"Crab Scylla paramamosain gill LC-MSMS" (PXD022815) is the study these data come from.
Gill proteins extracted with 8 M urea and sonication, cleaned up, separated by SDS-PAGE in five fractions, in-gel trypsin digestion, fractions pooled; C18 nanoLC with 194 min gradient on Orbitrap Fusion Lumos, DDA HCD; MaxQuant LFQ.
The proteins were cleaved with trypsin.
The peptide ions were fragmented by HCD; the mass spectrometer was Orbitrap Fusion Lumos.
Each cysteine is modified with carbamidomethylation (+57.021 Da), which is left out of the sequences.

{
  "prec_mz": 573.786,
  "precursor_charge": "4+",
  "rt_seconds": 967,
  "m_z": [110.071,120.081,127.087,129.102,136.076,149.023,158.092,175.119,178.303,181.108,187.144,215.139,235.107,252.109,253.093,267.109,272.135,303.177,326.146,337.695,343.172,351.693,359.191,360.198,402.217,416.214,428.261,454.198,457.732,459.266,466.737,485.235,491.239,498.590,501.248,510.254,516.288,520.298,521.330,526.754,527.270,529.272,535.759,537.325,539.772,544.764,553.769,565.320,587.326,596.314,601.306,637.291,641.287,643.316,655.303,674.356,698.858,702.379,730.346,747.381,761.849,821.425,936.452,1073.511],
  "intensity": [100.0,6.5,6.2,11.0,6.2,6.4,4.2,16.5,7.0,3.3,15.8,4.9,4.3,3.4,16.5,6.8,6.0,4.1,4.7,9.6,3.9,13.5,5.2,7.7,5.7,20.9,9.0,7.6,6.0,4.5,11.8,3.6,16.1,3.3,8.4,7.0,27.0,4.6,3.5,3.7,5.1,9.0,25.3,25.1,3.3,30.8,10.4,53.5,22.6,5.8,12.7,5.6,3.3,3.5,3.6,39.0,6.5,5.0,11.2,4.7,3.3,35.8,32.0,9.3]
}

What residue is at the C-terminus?
Arginine [R].

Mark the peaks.
y1+ +R 175.119 | y3+ +AN 360.198 | y4+ +V 459.266 | y5+ +G 516.288 | y6+ +A 587.326 | y7+ +S 674.356 | y8+ +F 821.425 | y9+ +D 936.452 | y10+ +H 1073.511 | b4+ 428.261 | b5+ +H 565.320 | b6+ +H 702.379 | b6++ 351.693 | b7++ +E 416.214 | b8++ +T 466.737 | b9++ +S 510.254 | b10++ +S 553.769 | b13+++ +IHD 491.239 | y1-NH3+ 158.092 | y2-NH3+ 272.135 | y3-NH3+ 343.172 | b2-NH3++ 127.087 | b8-H2O++ 457.732 | b9-H2O++ 501.248 | b10-H2O++ 544.764 | b11-H2O++ 601.306 | a5+ 537.325 | internal LT-CO 187.144 | internal LT 215.139 | internal FS 235.107 | internal HD 253.093 | internal HE 267.109 | immonium H 110.071 | immonium F 120.081

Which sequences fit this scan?
RLTGHHETSSIHDFSAGVANR
Estimated probability: 0.99
Other candidates: none

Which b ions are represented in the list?
b4, b5, b6, b7, b8, b9, b10 and b13.